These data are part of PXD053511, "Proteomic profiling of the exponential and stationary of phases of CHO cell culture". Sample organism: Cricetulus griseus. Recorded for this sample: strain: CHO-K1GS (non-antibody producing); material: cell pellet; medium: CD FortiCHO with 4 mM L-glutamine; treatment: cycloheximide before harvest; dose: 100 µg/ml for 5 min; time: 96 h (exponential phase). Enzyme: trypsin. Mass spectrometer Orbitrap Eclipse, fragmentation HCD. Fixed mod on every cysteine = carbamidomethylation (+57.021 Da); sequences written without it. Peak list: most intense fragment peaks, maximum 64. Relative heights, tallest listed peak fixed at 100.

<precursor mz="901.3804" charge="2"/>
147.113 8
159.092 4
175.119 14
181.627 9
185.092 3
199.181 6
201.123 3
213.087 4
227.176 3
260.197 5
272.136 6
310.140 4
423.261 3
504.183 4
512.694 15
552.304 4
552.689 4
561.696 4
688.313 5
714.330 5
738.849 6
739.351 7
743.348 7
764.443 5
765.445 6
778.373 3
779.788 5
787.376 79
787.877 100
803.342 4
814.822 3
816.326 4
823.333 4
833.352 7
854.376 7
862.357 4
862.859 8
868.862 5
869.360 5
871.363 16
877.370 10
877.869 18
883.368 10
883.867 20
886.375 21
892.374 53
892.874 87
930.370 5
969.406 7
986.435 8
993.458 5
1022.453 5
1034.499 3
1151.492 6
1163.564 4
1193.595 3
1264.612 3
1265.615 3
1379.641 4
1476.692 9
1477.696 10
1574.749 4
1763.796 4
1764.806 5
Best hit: LISWYDNEFGYSNR and a calcium ion in place of two protons (+37.947 Da), position not fixed by the fragments
Certainty: long shot
Alternative assignments: nothing close
Neutral mass: 1800.746 Da
Fragment assignments:
175.12  y1
743.35  y6
986.44  y8
227.18  b2
816.33  b6
930.37  b7
272.14  y2-NH3
854.38  y7-H2O
969.41  y8-NH3
561.70  y9-NH3++
779.79  y12-NH3++
199.18  a2
892.37  precursor-H2O++
892.87  precursor-NH3++
159.09  immonium W